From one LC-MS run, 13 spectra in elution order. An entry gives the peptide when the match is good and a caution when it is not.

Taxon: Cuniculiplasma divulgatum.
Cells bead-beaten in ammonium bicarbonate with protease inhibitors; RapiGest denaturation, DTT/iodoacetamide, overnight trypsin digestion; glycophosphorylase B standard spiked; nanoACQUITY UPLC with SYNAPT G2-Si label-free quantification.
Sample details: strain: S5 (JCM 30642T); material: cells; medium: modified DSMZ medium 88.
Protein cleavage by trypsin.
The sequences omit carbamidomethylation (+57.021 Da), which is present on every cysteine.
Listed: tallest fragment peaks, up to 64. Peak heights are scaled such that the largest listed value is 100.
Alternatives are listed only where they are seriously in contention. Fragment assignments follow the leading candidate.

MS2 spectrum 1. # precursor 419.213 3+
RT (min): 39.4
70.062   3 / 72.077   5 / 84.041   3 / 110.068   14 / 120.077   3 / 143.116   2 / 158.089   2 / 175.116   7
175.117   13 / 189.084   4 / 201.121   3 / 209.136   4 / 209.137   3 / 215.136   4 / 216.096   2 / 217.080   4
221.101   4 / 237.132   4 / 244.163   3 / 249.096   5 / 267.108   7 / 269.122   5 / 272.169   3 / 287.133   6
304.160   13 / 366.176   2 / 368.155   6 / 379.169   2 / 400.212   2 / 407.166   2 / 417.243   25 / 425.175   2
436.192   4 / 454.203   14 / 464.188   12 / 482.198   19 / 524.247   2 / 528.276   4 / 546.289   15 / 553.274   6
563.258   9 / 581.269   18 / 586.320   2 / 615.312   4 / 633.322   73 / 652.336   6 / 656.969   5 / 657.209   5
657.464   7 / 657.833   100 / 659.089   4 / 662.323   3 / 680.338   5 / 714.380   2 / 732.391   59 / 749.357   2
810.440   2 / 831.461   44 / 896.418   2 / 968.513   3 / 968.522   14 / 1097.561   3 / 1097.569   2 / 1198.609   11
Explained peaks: 175.117 (y1), 267.108 (EH internal), 287.133 (y2-NH3), 304.160 (y2), 366.176 (EHV internal), 368.155 (TEH internal), 400.212 (y3-NH3), 407.166 (b4-H2O), 417.243 (y3), 425.175 (b4), 524.247 (b5), 528.276 (y4-H2O), 546.289 (y4), 615.312 (y5-H2O), 633.322 (y5), 714.380 (y6-H2O), 732.391 (y6), 831.461 (y7), 968.513 (y8), 1097.561 (y9), 1198.609 (y10)
Call: GTEHVVSEIER [firm]
Chemical formula: C52H86N16O20; Calculated monoisotopic mass: 1254.6204 Da; Species: Cuniculiplasma divulgatum; Neutral mass: 1254.617 Da

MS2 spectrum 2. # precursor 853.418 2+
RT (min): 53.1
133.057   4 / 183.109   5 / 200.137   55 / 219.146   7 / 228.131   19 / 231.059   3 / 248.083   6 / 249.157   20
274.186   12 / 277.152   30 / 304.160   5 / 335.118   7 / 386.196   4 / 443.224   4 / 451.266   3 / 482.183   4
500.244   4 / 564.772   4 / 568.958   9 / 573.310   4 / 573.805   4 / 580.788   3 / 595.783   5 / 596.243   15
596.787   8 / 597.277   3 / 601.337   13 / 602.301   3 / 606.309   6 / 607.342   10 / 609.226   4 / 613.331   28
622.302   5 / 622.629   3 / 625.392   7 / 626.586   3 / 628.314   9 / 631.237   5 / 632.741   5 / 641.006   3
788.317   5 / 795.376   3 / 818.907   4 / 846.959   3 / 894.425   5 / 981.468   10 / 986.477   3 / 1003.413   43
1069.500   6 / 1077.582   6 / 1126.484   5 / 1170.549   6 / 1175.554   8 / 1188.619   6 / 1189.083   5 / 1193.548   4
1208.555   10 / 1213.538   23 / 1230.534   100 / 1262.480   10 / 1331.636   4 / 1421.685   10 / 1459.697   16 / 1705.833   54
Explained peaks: none
Call: none found
Neutral mass: 1704.821 Da

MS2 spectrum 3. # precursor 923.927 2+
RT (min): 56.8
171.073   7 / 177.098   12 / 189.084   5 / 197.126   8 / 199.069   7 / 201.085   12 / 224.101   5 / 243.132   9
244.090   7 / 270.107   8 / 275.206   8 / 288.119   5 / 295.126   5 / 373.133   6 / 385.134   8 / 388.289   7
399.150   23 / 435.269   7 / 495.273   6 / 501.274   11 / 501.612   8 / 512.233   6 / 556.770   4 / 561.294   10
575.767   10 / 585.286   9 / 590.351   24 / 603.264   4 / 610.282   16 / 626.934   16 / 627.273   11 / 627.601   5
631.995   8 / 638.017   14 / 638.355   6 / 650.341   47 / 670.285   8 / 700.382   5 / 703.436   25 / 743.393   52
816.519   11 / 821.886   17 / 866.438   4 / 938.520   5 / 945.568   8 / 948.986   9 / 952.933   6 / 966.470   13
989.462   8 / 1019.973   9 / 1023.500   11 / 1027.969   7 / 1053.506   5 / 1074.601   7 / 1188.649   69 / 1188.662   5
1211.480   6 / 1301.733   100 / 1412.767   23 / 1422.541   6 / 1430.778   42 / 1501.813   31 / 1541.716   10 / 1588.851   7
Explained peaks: 743.393 (y7), 821.886 (y15²⁺), 1541.716 (y14)
Call: GFTAQVAEYDPDGDVIK with a sodium ion in place of a proton (+21.982 Da) (unlocalised) [tentative]
Neutral mass: 1845.839 Da

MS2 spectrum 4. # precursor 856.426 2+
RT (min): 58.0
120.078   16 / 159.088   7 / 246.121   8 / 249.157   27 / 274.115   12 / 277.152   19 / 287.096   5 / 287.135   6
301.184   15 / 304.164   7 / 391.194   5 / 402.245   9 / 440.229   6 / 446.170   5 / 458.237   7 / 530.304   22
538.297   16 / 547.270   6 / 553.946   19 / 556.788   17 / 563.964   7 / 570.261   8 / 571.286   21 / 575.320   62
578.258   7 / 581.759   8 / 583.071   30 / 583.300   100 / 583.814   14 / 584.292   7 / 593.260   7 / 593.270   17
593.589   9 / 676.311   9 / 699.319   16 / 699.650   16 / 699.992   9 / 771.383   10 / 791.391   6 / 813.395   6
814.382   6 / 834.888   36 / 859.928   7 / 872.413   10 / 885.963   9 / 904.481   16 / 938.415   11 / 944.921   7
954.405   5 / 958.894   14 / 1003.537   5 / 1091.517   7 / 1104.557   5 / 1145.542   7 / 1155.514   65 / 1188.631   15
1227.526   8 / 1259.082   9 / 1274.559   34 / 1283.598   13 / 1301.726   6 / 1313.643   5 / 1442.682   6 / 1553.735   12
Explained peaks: 402.245 (y4), 530.304 (y6), 771.383 (y15²⁺), 1313.643 (y13), 1442.682 (y14)
Call: AVVEAIDEYGIGAGAVR, carrying a sodium ion in place of a proton (+21.982 Da) at an undetermined site [tentative]
Neutral mass: 1710.837 Da

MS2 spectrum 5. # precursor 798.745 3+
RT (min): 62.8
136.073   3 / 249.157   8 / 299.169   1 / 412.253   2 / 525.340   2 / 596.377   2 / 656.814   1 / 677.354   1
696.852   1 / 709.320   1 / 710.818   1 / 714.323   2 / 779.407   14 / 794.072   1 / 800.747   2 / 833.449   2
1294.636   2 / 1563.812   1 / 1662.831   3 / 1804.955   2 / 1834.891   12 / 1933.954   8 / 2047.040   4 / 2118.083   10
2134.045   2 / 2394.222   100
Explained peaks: 833.449 (y7), 1294.636 (b12), 1662.831 (b16), 1834.891 (y17), 1933.954 (y18), 2047.040 (y19), 2118.083 (y20), 2394.222 (p)
Call: YLALVGDPVTNEPIGTTEQNLK, carrying a sodium ion in place of a proton (+21.982 Da) at an undetermined site [tentative]
Neutral mass: 2393.213 Da

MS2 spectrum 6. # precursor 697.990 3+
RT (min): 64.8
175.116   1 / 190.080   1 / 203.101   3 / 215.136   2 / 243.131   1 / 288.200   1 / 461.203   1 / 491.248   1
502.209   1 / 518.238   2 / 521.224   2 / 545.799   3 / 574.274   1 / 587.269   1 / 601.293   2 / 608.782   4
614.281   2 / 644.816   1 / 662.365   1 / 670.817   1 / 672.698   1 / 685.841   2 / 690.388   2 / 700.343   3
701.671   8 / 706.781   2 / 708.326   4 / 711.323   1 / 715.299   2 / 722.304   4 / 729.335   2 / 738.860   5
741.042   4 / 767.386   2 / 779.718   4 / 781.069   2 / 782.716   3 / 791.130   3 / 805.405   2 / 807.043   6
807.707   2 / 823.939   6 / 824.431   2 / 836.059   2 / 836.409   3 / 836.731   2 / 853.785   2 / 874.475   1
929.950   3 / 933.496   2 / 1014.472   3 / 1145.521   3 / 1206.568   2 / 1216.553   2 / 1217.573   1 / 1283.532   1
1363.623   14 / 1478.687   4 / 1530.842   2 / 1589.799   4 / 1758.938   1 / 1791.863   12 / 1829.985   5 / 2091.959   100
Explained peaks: 175.116 (y1), 608.782 (y11²⁺), 711.323 (b7-H2O), 729.335 (b7), 738.860 (y13²⁺), 1014.472 (y9), 1145.521 (y10), 1216.553 (y11), 1363.623 (y12), 1589.799 (y14), 1791.863 (y16), 2091.959 (p)
Call: N(deam)GQSDLLFAMNTGHGEFPR [fair]; or NGQ(deam)SDLLFAMNTGHGEFPR [speculative]
Positional isomers that this scan does not fully resolve.
Species: Cuniculiplasma divulgatum; Neutral mass: 2090.948 Da

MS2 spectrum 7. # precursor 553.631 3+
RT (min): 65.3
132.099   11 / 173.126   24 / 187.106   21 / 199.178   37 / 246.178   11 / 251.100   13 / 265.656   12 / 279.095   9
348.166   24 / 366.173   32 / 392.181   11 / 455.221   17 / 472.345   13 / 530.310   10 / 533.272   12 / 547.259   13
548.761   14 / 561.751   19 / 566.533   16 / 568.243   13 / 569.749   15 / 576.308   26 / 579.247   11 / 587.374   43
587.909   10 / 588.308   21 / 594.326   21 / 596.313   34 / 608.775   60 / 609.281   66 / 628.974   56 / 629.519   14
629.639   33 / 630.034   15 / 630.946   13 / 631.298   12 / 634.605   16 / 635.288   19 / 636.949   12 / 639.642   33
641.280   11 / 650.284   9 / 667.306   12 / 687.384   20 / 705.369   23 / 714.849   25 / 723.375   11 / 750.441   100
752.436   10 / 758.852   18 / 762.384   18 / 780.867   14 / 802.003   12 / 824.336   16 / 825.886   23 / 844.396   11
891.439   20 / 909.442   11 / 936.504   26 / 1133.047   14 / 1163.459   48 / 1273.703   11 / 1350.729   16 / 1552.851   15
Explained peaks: 246.178 (y2), 348.166 (b3-H2O), 366.173 (b3), 392.181 (YDL internal), 455.221 (b8²⁺), 472.345 (y4), 533.272 (y9-H2O²⁺), 576.308 (b5), 587.374 (y5), 705.369 (b6-H2O), 723.375 (b6), 750.441 (y6), 762.384 (b7-H2O), 891.439 (b8-H2O), 909.442 (b8), 936.504 (y8)
Call: EVHPLFGEYDLIVK [firm]
Chemical formula: C79H119N17O22; Calculated monoisotopic mass: 1657.8716 Da; Species: Cuniculiplasma divulgatum; Neutral mass: 1657.871 Da

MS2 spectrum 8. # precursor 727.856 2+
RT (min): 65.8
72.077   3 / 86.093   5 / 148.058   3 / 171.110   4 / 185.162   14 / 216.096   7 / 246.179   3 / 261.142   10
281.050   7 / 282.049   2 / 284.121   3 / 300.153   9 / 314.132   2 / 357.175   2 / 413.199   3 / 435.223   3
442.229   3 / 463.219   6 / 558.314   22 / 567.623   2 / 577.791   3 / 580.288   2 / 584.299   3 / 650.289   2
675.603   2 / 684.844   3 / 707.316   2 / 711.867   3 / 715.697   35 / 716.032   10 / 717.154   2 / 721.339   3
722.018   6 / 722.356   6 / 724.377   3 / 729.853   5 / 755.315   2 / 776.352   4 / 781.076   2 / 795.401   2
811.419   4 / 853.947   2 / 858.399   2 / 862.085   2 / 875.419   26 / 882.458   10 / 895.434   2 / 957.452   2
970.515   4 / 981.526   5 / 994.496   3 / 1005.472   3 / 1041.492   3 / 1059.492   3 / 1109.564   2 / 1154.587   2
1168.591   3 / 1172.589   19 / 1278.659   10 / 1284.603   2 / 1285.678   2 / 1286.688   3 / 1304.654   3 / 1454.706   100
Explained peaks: 171.110 (b2), 300.153 (b3), 435.223 (a4), 463.219 (b4), 580.288 (y5), 776.352 (b7), 875.419 (b8), 895.434 (y8), 1041.492 (b10-H2O), 1059.492 (b10), 1154.587 (b11-H2O), 1172.589 (b11), 1284.603 (y11), 1285.678 (b12), 1286.688 (b12 iso1), 1454.706 (p)
Call: VAEYPTDVPSLLE + a sodium ion in place of a proton (+21.982 Da) (site open) [good]
Species: Cuniculiplasma divulgatum; Neutral mass: 1453.697 Da

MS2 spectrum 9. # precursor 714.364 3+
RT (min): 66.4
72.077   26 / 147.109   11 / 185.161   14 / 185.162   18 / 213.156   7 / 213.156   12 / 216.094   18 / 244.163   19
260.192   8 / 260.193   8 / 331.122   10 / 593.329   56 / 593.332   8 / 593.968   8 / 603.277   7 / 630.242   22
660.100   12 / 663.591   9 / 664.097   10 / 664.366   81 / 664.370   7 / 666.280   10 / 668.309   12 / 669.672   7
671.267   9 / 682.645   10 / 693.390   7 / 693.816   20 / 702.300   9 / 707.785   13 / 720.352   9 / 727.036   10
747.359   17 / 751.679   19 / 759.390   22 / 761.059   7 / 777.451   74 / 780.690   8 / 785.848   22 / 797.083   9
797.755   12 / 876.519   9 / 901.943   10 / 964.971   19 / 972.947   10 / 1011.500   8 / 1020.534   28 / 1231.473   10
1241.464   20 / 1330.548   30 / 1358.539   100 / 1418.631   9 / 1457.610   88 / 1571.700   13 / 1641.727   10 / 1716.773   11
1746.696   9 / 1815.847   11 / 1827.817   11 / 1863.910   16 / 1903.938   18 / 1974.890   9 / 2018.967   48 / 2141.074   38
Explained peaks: 185.162 (a2), 213.156 (b2), 260.193 (y2), 693.390 (y6), 964.971 (y18²⁺), 1641.727 (y15-H2O), 1716.773 (y16), 1815.847 (y17), 1863.910 (b18-H2O), 2141.074 (p)
Call: IVLVGEIGGSNEELAAQYIK and a calcium ion in place of two protons (+37.947 Da), position not fixed by the fragments [tentative]
Neutral mass: 2140.070 Da

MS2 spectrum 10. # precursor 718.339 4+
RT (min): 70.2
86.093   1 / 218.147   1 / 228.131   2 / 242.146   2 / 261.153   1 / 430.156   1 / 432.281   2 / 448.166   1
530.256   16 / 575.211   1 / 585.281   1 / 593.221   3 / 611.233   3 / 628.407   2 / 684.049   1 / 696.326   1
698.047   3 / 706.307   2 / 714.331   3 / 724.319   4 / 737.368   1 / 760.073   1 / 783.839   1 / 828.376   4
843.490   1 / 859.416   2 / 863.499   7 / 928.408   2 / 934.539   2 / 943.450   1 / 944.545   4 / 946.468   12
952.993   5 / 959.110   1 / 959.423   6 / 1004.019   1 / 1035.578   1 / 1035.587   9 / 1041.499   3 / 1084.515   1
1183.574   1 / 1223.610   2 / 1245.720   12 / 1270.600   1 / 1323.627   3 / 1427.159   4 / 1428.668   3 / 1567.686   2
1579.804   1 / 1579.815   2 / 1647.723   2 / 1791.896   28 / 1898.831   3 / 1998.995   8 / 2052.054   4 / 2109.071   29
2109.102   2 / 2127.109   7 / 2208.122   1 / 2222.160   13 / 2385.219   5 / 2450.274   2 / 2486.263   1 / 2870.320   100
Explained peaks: 261.153 (y3), 530.256 (y6), 859.416 (y9), 952.993 (y19²⁺), 1223.610 (y12), 1579.804 (y16), 1647.723 (b16), 1791.896 (y18), 1898.831 (b18), 2052.054 (y20), 2109.071 (y21), 2222.160 (y22), 2385.219 (y23), 2486.263 (y24), 2870.320 (p)
Call: SGDSTYLGFIPDGSLVHNIETVPGDGGK and a potassium ion in place of a proton (+37.956 Da), position not fixed by the fragments [tentative]
Neutral mass: 2869.327 Da

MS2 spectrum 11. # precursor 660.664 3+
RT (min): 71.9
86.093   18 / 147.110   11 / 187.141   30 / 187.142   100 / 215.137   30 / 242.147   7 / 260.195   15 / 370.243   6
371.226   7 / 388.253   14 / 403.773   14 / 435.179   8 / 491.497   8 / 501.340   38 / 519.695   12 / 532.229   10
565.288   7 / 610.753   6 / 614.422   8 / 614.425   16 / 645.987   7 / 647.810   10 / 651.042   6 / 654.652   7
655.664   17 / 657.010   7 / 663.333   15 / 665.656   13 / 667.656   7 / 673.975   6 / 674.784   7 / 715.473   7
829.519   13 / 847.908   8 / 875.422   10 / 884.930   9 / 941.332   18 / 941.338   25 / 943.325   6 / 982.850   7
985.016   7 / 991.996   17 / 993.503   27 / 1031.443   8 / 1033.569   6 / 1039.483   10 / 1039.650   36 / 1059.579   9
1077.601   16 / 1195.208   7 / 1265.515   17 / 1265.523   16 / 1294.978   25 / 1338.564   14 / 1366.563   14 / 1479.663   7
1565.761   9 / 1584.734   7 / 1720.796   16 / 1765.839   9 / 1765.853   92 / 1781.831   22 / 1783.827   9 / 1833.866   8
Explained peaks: 147.110 (y1), 187.142 (a2), 215.137 (b2), 242.147 (IQ internal), 260.195 (y2), 370.243 (y3-H2O), 371.226 (y3-NH3), 388.253 (y3), 501.340 (y4), 614.422 (y5), 654.652 (p-H2O³⁺), 715.473 (y6), 829.519 (y7), 847.908 (y15²⁺), 941.338 (b9), 1039.650 (y9), 1265.523 (b12), 1338.564 (a13), 1366.563 (b13), 1479.663 (b14), 1565.761 (y14), 1720.796 (b16), 1765.853 (y16), 1833.866 (b17)
Call: TLAENAGMDPINTLIQLK plus a potassium ion in place of a proton (+37.956 Da), site not determined [good]
Species: Cuniculiplasma divulgatum; Neutral mass: 1978.970 Da

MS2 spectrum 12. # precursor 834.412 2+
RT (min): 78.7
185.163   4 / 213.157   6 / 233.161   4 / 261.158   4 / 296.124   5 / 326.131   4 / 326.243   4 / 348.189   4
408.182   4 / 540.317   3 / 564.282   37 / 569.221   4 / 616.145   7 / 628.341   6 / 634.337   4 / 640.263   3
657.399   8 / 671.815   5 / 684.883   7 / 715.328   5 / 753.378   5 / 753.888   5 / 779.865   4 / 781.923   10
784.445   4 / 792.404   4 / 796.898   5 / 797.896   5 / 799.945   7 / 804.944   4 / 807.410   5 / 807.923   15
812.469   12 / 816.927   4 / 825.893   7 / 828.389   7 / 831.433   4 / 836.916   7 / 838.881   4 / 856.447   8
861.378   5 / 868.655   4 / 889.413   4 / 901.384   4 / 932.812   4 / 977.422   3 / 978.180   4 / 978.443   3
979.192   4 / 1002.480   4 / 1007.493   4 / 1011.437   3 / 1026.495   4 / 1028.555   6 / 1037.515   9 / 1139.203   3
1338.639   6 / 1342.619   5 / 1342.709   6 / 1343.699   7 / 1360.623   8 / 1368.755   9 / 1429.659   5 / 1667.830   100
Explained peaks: 233.161 (a2), 261.158 (b2), 326.131 (y3), 348.189 (b3), 540.317 (b5-H2O), 569.221 (y5), 640.263 (y6), 657.399 (b6), 825.893 (p-NH3²⁺), 1011.437 (y9), 1028.555 (b9), 1342.709 (b12), 1667.830 (p)
Call: FLSPIVEELANEYSG [fair]
Neutral mass: 1666.809 Da

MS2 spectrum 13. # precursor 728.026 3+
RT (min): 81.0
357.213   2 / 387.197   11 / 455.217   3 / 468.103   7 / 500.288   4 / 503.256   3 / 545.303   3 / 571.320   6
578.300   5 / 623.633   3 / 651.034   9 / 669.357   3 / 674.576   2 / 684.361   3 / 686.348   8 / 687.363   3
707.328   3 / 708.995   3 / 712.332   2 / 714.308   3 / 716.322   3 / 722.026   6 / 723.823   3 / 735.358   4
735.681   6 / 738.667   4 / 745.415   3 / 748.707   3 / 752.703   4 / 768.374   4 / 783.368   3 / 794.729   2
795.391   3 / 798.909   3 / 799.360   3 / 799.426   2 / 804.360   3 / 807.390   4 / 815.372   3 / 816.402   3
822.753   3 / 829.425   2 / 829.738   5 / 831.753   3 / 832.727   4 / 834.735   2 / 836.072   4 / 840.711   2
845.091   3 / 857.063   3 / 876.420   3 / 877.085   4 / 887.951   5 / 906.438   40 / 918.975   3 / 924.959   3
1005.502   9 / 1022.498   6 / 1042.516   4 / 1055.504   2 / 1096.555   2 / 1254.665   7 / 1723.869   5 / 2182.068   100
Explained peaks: none
Call: no confident match
Neutral mass: 2181.056 Da